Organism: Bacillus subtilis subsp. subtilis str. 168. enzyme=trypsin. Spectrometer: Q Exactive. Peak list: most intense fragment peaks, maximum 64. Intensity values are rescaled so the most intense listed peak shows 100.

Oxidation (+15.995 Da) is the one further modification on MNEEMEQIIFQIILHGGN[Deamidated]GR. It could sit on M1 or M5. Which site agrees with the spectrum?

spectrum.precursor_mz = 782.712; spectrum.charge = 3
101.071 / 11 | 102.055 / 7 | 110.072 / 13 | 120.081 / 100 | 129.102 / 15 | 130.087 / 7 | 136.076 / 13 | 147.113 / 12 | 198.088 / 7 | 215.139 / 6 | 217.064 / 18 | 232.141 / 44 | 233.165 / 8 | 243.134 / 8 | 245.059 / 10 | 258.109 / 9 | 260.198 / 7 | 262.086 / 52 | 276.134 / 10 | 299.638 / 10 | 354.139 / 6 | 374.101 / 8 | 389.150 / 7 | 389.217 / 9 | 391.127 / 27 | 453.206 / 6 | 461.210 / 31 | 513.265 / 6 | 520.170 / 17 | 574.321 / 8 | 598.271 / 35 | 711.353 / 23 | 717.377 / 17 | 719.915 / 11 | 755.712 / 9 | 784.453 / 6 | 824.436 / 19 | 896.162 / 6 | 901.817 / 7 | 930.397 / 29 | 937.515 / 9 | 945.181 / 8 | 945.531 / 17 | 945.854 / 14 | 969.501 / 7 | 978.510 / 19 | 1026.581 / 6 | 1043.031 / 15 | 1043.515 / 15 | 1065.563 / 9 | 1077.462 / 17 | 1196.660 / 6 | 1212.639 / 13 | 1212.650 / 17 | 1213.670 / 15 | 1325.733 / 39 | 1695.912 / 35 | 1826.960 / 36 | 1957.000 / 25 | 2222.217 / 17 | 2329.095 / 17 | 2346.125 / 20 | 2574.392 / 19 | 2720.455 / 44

The modified residue is M1: M[Oxidation]NEEMEQIIFQIILHGGN[Deamidated]GR. The assignment to M1 agrees with b2 at 262.086, b3 at 391.127 and y16 at 1826.960, while the assignment to M5 does not.

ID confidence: 98%
Annotated peaks: 120.081 imm F; 262.086 b2; 232.141 y2; 1325.733 y12; 1826.960 y16; 1695.912 y15; 598.271 y6; 461.210 y5; 391.127 b3; 711.353 y7; 2346.125 precursor; 824.436 y8; 978.510 y17^2; 520.170 b4; 1212.650 y11; 1043.031 y18^2; 110.072 imm H; 719.915 y13^2; 101.071 imm Q; 245.059 b2-NH3; 276.134 internal-FQ; 299.638 y6^2; 937.515 y9; 258.109 internal-EQ; 389.217 internal-IFQ; 374.101 b3-NH3; 102.055 imm E; 389.150 internal-MEQ; 198.088 b2-CH4SO; 969.501 y17-H2O^2